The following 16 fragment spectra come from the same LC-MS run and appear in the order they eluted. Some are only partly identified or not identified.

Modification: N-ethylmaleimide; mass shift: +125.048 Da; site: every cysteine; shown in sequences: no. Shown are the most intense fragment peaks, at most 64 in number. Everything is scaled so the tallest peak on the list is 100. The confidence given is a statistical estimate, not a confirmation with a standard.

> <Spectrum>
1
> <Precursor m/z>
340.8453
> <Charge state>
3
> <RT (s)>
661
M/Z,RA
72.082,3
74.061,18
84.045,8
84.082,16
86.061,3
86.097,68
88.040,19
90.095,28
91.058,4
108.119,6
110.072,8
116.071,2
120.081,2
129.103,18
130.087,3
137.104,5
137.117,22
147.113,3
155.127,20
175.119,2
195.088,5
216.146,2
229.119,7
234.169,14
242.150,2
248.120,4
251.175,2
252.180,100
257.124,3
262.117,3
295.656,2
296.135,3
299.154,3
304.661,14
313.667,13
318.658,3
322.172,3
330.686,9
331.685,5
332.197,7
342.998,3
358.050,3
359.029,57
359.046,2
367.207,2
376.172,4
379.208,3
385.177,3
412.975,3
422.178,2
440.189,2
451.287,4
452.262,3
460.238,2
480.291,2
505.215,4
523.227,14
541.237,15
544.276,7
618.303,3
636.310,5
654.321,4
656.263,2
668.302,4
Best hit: TGHSGTLDPK(+8.01)
Confidence: confident
Matched peaks:
mz,ion
155.127,y1 +K(+8.01)
252.180,y2 +P
367.207,y3 +D
480.291,y4 +L
460.238,y9++
296.135,b3 +TGH
440.189,b5 +SG
541.237,b6 +T
654.321,b7 +L
385.177,b8++ +D
137.117,y1-H2O
234.169,y2-H2O
422.178,b5-H2O
523.227,b6-H2O
262.117,b6-H2O++
636.310,b7-H2O
318.658,b7-H2O++
376.172,b8-H2O++
74.061,a1
195.088,internal GH
229.119,internal LD
86.097,Imm-L/I
88.040,Imm-D
110.072,Imm-H

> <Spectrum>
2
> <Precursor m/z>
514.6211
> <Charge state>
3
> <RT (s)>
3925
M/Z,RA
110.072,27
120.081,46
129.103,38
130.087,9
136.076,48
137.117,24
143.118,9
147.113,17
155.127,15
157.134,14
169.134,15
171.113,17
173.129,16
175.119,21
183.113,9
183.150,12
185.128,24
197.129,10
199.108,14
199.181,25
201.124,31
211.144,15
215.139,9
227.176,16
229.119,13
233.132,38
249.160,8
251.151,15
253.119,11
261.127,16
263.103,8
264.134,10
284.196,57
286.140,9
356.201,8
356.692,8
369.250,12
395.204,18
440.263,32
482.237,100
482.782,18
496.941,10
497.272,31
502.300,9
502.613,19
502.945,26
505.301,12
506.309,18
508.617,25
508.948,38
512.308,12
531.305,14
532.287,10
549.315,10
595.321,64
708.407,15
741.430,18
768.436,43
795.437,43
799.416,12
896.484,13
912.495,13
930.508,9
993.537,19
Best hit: (+42.01)-QKIHPTSIISGYR
Confidence: unlikely
Matched peaks:
mz,ion
175.119,y1 +R
395.204,y3 +GY
482.237,y4 +S
595.321,y5 +I
708.407,y6 +I
795.437,y7 +S
896.484,y8 +T
993.537,y9 +P
497.272,y9++
549.315,b4
531.305,b4-H2O
532.287,b4-NH3
930.508,b8-NH3
508.617,precursor-H2O+++
508.948,precursor-NH3+++
286.140,internal PTS
512.308,internal PTSII
110.072,Imm-H
136.076,Imm-Y

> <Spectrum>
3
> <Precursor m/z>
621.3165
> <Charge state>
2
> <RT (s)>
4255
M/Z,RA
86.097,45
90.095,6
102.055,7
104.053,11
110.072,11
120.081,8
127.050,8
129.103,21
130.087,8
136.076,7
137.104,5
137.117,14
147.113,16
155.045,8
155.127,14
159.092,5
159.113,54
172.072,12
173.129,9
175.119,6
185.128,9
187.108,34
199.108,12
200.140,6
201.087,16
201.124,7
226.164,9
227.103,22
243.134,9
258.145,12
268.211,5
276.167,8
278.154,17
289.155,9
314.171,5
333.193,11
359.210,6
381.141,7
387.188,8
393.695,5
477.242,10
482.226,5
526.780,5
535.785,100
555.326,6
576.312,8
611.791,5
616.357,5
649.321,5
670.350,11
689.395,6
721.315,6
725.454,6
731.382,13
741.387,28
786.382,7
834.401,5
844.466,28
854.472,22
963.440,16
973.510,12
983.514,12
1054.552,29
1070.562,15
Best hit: GNPELDNYLAK(+8.01)
Confidence: confident
Matched peaks:
mz,ion
155.127,y1 +K(+8.01)
226.164,y2 +A
616.357,y5 +NYL
731.382,y6 +D
844.466,y7 +L
973.510,y8 +E
1070.562,y9 +P
535.785,y9++
172.072,b2 +GN
137.117,y1-H2O
526.780,y9-H2O++
155.045,b2-NH3
381.141,b4-NH3
86.097,Imm-L/I
102.055,Imm-E
136.076,Imm-Y

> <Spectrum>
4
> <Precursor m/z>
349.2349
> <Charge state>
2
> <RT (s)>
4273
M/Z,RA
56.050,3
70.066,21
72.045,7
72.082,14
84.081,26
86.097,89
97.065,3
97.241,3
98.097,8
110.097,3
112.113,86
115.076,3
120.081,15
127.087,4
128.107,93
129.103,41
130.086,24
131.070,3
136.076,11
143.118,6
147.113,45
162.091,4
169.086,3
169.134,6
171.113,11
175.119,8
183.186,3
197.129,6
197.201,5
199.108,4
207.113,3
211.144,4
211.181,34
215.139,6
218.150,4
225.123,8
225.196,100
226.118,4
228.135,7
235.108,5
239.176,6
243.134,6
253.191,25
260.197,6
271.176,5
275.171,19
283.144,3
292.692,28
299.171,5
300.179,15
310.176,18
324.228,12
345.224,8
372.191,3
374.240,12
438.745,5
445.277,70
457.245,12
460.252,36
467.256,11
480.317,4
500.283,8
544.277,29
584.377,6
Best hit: no confident match

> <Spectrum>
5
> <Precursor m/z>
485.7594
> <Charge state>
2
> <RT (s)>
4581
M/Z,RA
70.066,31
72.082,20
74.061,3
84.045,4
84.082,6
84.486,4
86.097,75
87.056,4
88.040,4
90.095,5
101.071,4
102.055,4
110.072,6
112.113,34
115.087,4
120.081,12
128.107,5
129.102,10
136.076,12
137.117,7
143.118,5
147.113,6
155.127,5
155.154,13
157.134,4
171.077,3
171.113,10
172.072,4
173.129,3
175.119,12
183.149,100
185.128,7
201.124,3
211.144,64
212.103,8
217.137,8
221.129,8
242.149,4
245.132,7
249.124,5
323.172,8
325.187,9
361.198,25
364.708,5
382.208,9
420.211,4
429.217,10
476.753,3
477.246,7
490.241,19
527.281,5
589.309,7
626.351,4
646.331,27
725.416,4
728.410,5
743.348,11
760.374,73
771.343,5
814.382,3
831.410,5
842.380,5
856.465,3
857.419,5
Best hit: (+26.02)-LANGVEWR
Confidence: probable
Matched peaks:
mz,ion
175.119,y1 +R
361.198,y2 +W
490.241,y3 +E
589.309,y4 +V
646.331,y5 +G
760.374,y6 +N
831.410,y7 +A
211.144,b2 +(+26.02)-LA
325.187,b3 +N
382.208,b4 +G
743.348,y6-NH3
814.382,y7-NH3
112.113,a1
183.149,a2
476.753,precursor-H2O++
477.246,precursor-NH3++
172.072,internal NG
72.082,Imm-V
84.045,Imm-E-H2O
86.097,Imm-L/I
87.056,Imm-N
102.055,Imm-E

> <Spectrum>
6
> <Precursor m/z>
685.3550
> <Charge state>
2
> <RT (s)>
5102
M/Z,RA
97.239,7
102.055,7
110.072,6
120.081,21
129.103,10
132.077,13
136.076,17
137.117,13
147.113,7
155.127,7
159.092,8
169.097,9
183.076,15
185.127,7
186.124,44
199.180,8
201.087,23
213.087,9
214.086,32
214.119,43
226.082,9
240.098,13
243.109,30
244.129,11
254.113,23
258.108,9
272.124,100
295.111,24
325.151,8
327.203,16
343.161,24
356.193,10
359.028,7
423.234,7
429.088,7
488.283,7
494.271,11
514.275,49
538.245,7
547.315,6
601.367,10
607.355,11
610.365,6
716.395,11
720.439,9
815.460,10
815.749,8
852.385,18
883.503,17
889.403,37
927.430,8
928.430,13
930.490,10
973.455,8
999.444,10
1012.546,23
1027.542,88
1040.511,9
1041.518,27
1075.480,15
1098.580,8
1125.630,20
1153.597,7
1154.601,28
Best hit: (+42.01)-TGAAPDVDINNIK
Confidence: likely
Matched peaks:
mz,ion
147.113,y1 +K
488.283,y4 +NNI
601.367,y5 +I
716.395,y6 +D
815.460,y7 +V
930.490,y8 +D
1027.542,y9 +P
514.275,y9++
1098.580,y10 +A
201.087,b2 +(+42.01)-TG
272.124,b3 +A
343.161,b4 +A
129.103,y1-H2O
183.076,b2-H2O
254.113,b3-H2O
325.151,b4-H2O
244.129,a3

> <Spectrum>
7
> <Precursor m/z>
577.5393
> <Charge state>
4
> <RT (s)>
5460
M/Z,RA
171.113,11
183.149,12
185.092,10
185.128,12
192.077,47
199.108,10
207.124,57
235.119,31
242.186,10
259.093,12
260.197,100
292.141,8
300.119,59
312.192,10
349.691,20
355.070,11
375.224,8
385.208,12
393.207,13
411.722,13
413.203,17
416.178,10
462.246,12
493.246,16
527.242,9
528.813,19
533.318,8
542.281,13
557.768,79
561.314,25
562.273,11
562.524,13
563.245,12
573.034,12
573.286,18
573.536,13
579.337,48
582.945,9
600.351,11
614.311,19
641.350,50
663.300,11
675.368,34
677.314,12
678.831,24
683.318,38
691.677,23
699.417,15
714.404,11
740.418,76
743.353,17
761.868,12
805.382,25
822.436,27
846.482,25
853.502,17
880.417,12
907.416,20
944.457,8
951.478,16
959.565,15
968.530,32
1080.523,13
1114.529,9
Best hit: (+26.02)-AHGIGVHSAEEIEEFGKDDLK
Confidence: likely
Matched peaks:
mz,ion
260.197,y2 +LK
375.224,y3 +D
675.368,y6 +GKD
822.436,y7 +F
411.722,y7++
951.478,y8 +E
1080.523,y9 +E
761.868,y13++
805.382,y14++ +S
582.945,y15+++ +H
691.677,y19+++
235.119,b2 +(+26.02)-AH
292.141,b3 +G
462.246,b5 +IG
561.314,b6 +V
349.691,b7++ +H
393.207,b8++ +S
493.246,b10++ +AE
1114.529,b11 +E
557.768,b11++
614.311,b12++ +I
678.831,b13++ +E
743.353,b14++ +E
683.318,b19+++
242.186,y2-H2O
207.124,a2
533.318,a6
573.034,precursor-H2O++++
573.286,precursor-NH3++++
171.113,internal GI
259.093,internal EE
416.178,internal GKDD
573.536,precursor-NH3++++ M+1

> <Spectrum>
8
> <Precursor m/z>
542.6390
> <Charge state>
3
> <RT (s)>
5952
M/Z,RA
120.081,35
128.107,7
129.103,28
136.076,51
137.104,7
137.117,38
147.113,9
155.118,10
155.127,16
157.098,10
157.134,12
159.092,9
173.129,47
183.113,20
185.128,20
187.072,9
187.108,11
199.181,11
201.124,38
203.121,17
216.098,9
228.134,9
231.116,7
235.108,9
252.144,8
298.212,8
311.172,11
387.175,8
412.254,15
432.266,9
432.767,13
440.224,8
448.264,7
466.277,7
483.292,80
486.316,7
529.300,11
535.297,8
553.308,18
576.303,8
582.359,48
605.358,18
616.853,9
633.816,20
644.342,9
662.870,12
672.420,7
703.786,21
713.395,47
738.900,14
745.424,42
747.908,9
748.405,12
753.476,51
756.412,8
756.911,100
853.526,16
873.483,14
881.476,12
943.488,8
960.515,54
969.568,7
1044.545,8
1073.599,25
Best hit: ISTDK(+8.01)LSQYVANLR(+10.01)
Confidence: confident
Matched peaks:
mz,ion
185.128,y1 +R(+10.01)
298.212,y2 +L
412.254,y3 +N
483.292,y4 +A
582.359,y5 +V
745.424,y6 +Y
873.483,y7 +Q
960.515,y8 +S
1073.599,y9 +L
605.358,y10++ +K(+8.01)
662.870,y11++ +D
713.395,y12++ +T
756.911,y13++ +S
201.124,b2 +IS
553.308,b5 +TDK(+8.01)
881.476,b8 +LSQ
1044.545,b9 +Y
943.488,y8-NH3
747.908,y13-H2O++
748.405,y13-NH3++
183.113,b2-H2O
535.297,b5-H2O
173.129,a2
216.098,internal SQ
228.134,internal NL
252.144,internal DK(+8.01)
440.224,internal STDK(+8.01)
466.277,internal TDK(+8.01)L
136.076,Imm-Y

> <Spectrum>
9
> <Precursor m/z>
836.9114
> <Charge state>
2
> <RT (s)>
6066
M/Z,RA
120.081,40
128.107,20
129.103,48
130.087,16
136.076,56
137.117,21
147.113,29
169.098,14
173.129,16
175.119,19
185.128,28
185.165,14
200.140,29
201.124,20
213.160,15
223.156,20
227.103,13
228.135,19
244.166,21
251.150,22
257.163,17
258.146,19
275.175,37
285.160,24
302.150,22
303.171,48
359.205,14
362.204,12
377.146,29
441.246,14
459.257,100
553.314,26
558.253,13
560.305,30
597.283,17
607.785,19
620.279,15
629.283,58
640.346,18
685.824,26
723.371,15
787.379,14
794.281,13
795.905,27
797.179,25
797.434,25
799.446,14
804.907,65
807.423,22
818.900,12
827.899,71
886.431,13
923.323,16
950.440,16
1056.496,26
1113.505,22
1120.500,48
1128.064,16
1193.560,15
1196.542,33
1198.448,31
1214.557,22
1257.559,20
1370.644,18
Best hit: (+42.01)-LFLHSM(+15.99)YYTPSQK
Confidence: likely
Matched peaks:
mz,ion
147.113,y1 +K
275.175,y2 +Q
362.204,y3 +S
459.257,y4 +P
560.305,y5 +T
723.371,y6 +Y
886.431,y7 +Y
1120.500,y9 +SM(+15.99)
1257.559,y10 +H
629.283,y10++
1370.644,y11 +L
685.824,y11++
303.171,b2 +(+42.01)-LF
553.314,b4 +LH
640.346,b5 +S
787.379,b6 +M(+15.99)
950.440,b7 +Y
1113.505,b8 +Y
1214.557,b9 +T
607.785,b9++
129.103,y1-H2O
130.087,y1-NH3
257.163,y2-H2O
258.146,y2-NH3
441.246,y4-H2O
1056.496,y9-CH4SO
1193.560,y10-CH4SO
597.283,y10-CH4SO++
620.279,y10-H2O++
285.160,b2-H2O
1196.542,b9-H2O
128.107,a1
804.907,precursor-CH4SO++
827.899,precursor-H2O++
223.156,internal LH-CO
251.150,internal LH
120.081,Imm-F
136.076,Imm-Y

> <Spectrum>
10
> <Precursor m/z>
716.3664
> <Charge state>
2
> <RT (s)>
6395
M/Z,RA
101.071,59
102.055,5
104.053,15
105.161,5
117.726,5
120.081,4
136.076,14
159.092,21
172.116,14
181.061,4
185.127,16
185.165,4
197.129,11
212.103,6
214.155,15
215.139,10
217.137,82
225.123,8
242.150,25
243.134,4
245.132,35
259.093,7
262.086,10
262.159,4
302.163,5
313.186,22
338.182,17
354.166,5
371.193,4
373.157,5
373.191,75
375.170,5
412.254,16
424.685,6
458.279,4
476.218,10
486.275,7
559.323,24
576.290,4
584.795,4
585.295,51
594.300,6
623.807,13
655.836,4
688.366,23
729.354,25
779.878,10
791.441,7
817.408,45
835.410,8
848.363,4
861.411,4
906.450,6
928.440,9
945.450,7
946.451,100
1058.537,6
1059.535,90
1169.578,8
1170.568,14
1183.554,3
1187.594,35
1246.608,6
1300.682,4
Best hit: MLQIEEEFVQR(+10.01)
Confidence: confident
Matched peaks:
mz,ion
185.127,y1 +R(+10.01)
313.186,y2 +Q
412.254,y3 +V
559.323,y4 +F
688.366,y5 +E
817.408,y6 +E
946.451,y7 +E
1059.535,y8 +I
1187.594,y9 +Q
594.300,y9++
1300.682,y10 +L
245.132,b2 +ML
373.191,b3 +Q
486.275,b4 +I
928.440,y7-H2O
1169.578,y9-H2O
1170.568,y9-NH3
585.295,y9-H2O++
217.137,a2
458.279,a4
214.155,internal LQ-CO
215.139,internal IE-CO
225.123,internal IE-H2O
242.150,internal LQ
243.134,internal IE
259.093,internal EE
371.193,internal QIE
101.071,Imm-Q
102.055,Imm-E
104.053,Imm-M
120.081,Imm-F

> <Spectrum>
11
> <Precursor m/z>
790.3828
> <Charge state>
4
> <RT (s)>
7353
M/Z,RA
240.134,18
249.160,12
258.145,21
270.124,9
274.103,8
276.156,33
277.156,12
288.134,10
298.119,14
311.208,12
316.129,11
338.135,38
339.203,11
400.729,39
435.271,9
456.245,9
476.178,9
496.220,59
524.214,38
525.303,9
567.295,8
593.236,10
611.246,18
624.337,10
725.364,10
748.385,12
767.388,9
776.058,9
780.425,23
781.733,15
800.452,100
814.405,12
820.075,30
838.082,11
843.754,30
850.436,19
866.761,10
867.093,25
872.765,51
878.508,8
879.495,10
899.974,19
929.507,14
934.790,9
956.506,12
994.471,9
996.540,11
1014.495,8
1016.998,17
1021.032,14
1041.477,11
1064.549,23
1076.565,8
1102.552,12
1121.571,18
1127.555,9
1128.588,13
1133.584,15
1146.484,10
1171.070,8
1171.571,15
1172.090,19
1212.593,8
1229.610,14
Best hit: EPEWSADTNSEIVHLTSQGFEPALKDEK isolated at M+1
Confidence: confident
Matched peaks:
mz,ion
276.156,y2 +EK
800.452,y7
400.729,y7++
1076.565,y9 +FE
1133.584,y10 +G
567.295,y10++
725.364,y13++ +TSQ
850.436,y15++ +HL
899.974,y16++ +V
956.506,y17++ +I
1021.032,y18++ +E
1064.549,y19++ +S
1121.571,y20++ +N
1172.090,y21++ +T
781.733,y21+++
1229.610,y22++ +D
820.075,y22+++
843.754,y23+++ +A
872.765,y24+++ +S
934.790,y25+++ +W
1041.477,b19++
258.145,y2-H2O
456.245,y8-H2O++
338.135,b3-H2O
524.214,b4-H2O
611.246,b5-H2O
274.103,internal SAD
288.134,internal EW-CO
298.119,internal EW-H2O
316.129,internal EW
525.303,internal PALKD

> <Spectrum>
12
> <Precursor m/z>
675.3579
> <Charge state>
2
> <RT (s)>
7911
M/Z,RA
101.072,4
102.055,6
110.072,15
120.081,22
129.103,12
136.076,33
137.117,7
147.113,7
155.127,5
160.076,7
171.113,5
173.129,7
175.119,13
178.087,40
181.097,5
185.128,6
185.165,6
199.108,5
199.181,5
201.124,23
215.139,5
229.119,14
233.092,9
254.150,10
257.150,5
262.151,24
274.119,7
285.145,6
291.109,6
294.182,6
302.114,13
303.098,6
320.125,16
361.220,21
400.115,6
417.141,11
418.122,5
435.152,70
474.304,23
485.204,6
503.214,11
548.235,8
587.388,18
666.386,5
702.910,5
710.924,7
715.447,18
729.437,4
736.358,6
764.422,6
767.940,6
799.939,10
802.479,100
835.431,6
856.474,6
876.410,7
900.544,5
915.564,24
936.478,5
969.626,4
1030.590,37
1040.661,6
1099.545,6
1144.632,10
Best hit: (+42.01)-YNDISQLLVSR
Confidence: likely
Matched peaks:
mz,ion
175.119,y1 +R
262.151,y2 +S
361.220,y3 +V
474.304,y4 +L
587.388,y5 +L
715.447,y6 +Q
802.479,y7 +S
915.564,y8 +I
1030.590,y9 +D
1144.632,y10 +N
320.125,b2 +(+42.01)-YN
435.152,b3 +D
548.235,b4 +I
876.410,b7 +SQL
302.114,b2-H2O
303.098,b2-NH3
417.141,b3-H2O
418.122,b3-NH3
178.087,a1
173.129,internal IS-CO
201.124,internal IS
229.119,internal DI
101.072,Imm-Q
136.076,Imm-Y

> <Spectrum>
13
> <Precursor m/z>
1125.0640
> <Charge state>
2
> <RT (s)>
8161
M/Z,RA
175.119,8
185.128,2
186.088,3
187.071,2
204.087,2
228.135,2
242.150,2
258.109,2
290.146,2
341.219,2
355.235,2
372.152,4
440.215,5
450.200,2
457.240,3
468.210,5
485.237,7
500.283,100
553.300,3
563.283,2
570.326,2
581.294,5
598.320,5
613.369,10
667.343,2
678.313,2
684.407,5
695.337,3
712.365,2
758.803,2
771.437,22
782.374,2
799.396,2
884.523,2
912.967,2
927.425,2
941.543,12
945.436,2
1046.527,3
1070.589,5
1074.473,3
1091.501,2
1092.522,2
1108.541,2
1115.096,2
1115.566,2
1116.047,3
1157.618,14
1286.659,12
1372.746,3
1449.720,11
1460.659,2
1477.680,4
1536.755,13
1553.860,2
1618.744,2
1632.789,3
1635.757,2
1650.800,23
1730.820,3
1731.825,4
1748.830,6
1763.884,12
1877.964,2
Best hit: GEANLLNSYESEGISAIPLDR isolated at M+1
Confidence: confident
Matched peaks:
mz,ion
175.119,y1 +R
290.146,y2 +D
500.283,y4 +PL
613.369,y5 +I
684.407,y6 +A
771.437,y7 +S
884.523,y8 +I
941.543,y9 +G
1070.589,y10 +E
1157.618,y11 +S
1286.659,y12 +E
1449.720,y13 +Y
1536.755,y14 +S
1650.800,y15 +N
1763.884,y16 +L
187.071,b2 +GE
258.109,b3 +A
372.152,b4 +N
485.237,b5 +L
598.320,b6 +L
712.365,b7 +N
799.396,b8 +S
1091.501,b10 +YE
1477.680,b14
1635.757,b16 +SA
1748.830,b17 +I
1632.789,y15-H2O
468.210,b5-NH3
581.294,b6-NH3
695.337,b7-NH3
782.374,b8-NH3
945.436,b9-NH3
1074.473,b10-NH3
1460.659,b14-NH3
1730.820,b17-H2O
1731.825,b17-NH3
457.240,a5
570.326,a6
1116.047,precursor-NH3++
185.128,internal AI
186.088,internal AN
228.135,internal NL
341.219,internal NLL

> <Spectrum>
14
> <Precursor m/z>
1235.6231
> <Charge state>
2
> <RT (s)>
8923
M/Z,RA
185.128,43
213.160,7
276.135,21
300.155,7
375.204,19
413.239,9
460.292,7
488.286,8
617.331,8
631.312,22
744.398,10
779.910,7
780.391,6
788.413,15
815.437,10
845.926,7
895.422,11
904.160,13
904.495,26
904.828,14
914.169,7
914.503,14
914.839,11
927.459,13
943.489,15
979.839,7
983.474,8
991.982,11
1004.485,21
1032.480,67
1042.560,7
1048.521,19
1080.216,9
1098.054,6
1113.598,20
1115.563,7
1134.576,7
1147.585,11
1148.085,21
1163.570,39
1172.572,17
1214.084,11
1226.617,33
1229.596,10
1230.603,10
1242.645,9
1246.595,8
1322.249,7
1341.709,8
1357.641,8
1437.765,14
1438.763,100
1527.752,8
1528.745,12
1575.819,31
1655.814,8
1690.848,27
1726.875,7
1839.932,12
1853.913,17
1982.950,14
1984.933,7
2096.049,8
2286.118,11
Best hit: GFAVIEYDHPVEAVQAISMLDR(+10.01)
Confidence: confident
Matched peaks:
mz,ion
185.128,y1 +R(+10.01)
300.155,y2 +D
413.239,y3 +L
631.312,y5 +SM
744.398,y6 +I
815.437,y7 +A
943.489,y8 +Q
1042.560,y9 +V
1113.598,y10 +A
1242.645,y11 +E
1341.709,y12 +V
1438.763,y13 +P
1575.819,y14 +H
788.413,y14++
1690.848,y15 +D
845.926,y15++
1853.913,y16 +Y
927.459,y16++
1982.950,y17 +E
991.982,y17++
2096.049,y18 +I
1048.521,y18++
1098.054,y19++ +V
276.135,b3 +GFA
375.204,b4 +V
488.286,b5 +I
617.331,b6 +E
780.391,b7 +Y
895.422,b8 +D
1032.480,b9 +H
1357.641,b12 +PVE
1527.752,b14 +AV
1655.814,b15 +Q
1839.932,b17 +AI
2286.118,b21
983.474,y17-NH3++
460.292,a5
1004.485,a9
1226.617,precursor-H2O++
213.160,internal VI
1528.745,b14 M+1

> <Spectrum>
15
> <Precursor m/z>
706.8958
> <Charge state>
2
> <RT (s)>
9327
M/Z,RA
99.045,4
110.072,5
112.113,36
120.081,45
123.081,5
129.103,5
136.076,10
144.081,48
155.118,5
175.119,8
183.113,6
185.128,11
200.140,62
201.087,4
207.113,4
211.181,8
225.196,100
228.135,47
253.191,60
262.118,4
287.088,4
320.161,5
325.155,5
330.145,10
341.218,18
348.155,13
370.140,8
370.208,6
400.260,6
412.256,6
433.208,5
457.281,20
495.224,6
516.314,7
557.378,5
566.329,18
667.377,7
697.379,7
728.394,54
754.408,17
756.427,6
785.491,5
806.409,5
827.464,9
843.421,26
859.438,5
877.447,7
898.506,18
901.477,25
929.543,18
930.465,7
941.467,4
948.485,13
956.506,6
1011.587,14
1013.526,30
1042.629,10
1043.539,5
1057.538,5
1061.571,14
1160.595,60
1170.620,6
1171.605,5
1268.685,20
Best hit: (+26.02)-LLFGIDPDEVLR
Confidence: likely
Matched peaks:
mz,ion
175.119,y1 +R
516.314,y4 +EVL
728.394,y6 +PD
843.421,y7 +D
956.506,y8 +I
1013.526,y9 +G
1160.595,y10 +F
253.191,b2 +(+26.02)-LL
400.260,b3 +F
457.281,b4 +G
667.377,b6-H2O
112.113,a1
225.196,a2
433.208,internal FGID
120.081,Imm-F

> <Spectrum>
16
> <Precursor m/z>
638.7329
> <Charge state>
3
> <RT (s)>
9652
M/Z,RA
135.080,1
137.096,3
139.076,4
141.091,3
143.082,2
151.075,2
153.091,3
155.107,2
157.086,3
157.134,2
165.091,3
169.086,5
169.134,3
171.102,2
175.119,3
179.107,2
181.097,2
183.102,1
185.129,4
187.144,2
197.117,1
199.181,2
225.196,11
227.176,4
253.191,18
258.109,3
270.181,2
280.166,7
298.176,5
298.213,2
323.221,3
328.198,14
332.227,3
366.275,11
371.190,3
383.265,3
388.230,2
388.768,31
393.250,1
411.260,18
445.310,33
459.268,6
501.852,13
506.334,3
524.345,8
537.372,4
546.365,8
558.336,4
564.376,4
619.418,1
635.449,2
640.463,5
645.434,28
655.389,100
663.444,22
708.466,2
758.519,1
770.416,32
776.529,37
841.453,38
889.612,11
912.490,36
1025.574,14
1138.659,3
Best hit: (+26.02)-LLLPTVLLLAADPVANVR
Confidence: likely
Matched peaks:
mz,ion
175.119,y1 +R
388.230,y3 +NV
459.268,y4 +A
558.336,y5 +V
655.389,y6 +P
328.198,y6++
770.416,y7 +D
841.453,y8 +A
912.490,y9 +A
1025.574,y10 +L
1138.659,y11 +L
253.191,b2 +(+26.02)-LL
366.275,b3 +L
564.376,b5 +PT
663.444,b6 +V
776.529,b7 +L
889.612,b8 +L
546.365,b5-H2O
645.434,b6-H2O
758.519,b7-H2O
225.196,a2
635.449,a6
143.082,internal AA
157.134,internal LA-CO
185.129,internal LA
199.181,internal LL-CO
227.176,internal LL
258.109,internal AAD
280.166,internal PTV-H2O
298.176,internal PTV
298.213,internal LLA
371.190,internal LAAD
411.260,internal LPTV
524.345,internal PTVLL

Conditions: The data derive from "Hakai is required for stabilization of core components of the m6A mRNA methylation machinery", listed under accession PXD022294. Source species: Drosophila melanogaster. Sample conditions: strain: S2R+; material: cells; silac mix: Hakai knockdown (heavy) vs lacZ control knockdown (light), forward. The digesting enzyme was trypsin. Setup: Q Exactive Plus, HCD.